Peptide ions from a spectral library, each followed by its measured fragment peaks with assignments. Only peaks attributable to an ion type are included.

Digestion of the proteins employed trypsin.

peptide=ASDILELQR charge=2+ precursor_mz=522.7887
157.11/242[y1-H2O] 175.12/338[y1] 274.10/289[b3] 285.17/176[y2-H2O] 416.26/191[y3]
545.31/472[y4] 658.39/1000[y5] 771.48/235[y6] 886.50/378[y7]
Chance of being right: 0.99